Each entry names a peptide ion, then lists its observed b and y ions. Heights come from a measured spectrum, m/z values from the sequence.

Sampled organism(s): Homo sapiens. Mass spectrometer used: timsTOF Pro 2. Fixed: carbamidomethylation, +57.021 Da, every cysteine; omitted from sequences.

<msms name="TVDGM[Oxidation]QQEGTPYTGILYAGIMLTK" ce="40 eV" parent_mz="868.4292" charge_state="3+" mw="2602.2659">
<masses>361.245 492.285 505.291 605.369 648.266 662.391 733.428 770.926 776.324 821.450 896.491 905.367 914.482 1009.575 1042.540 1063.436 1122.659 1179.681 1280.728 1323.552 1481.621 1540.844</masses>
<heights>5479 7998 2174 2087 9912 4521 6606 870 4434 956 10000 4956 6260 2957 2435 7046 2347 956 4260 2087 2174 1044</heights>
<label>"y_3" "y_4" "y_9²⁺" "y_5" "b_6" "y_6" "y_7" "y_14²⁺" "b_7" "y_15²⁺" "y_8" "b_8" "y_17²⁺" "y_9" "y_19²⁺" "b_10" "y_10" "y_11" "y_12" "b_12" "b_14" "y_14"</label>
</msms>

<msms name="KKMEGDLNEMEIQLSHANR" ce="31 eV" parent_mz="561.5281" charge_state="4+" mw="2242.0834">
<masses>289.162 360.199 388.238 469.762 497.258 584.290 697.374 802.413 825.433</masses>
<heights>4319 5684 8066 4885 3523 2386 4319 1250 10000</heights>
<label>"y_2" "y_3" "b_3" "y_8²⁺" "y_4" "y_5" "y_6" "b_7" "y_7"</label>
</msms>

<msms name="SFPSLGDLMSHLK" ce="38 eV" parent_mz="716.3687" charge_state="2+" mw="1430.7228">
<masses>235.108 260.197 397.256 484.288 615.328 704.325 728.412 817.409 843.439 900.461 1013.545 1100.577 1197.630</masses>
<heights>3191 3086 4148 4893 4255 8828 9253 3298 10000 5317 6172 2340 1277</heights>
<label>"b_2" "y_2" "y_3" "y_4" "y_5" "b_7" "y_6" "b_8" "y_7" "y_8" "y_9" "y_10" "y_11"</label>
</msms>